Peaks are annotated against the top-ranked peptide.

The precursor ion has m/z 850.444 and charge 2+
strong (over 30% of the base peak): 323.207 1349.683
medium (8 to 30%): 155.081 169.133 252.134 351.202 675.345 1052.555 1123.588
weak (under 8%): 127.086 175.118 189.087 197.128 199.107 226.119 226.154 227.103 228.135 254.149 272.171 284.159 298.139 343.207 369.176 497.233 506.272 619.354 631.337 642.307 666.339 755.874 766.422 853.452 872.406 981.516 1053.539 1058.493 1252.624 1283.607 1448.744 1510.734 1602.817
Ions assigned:
y1 175.12
y2 272.17
y3 343.21
y4 506.27
y5 619.35
y6 766.42
y7 853.45
y8 981.52
y9 1052.56
y10 1123.59
y11 1252.62
y12 1349.68
y12²⁺ 675.35
y13 1448.74
y15 1602.82
b2 155.08
b3 252.13
b4 351.20
y12-H2O²⁺ 666.34
a2 127.09
a4 323.21
int PV-CO 169.13
int PV 197.13
int PE-CO 199.11
int PE 227.10
int GPV 254.15
int PEA 298.14
int PEAA 369.18
int PEAAQ 497.23
Sequences that fit: {"PGPVPEAAQSFLYAPR": 0.99}
Chemical formula: C79H118N20O22; Share of listed intensity explained: 90%; Bond coverage: 15 of 15; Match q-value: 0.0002

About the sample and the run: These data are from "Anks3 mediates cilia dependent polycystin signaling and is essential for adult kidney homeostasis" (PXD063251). The biological source of the sample is Mus musculus. Experimental condition: strain: Pkd1 flox/flox; Pax8rtTA; TetOCre; material: primary kidney cell culture; extract: anti-Anks3 immunoprecipitate, 75 kDa gel band. The proteins underwent trypsin digestion. Which instrument? Q Exactive Plus.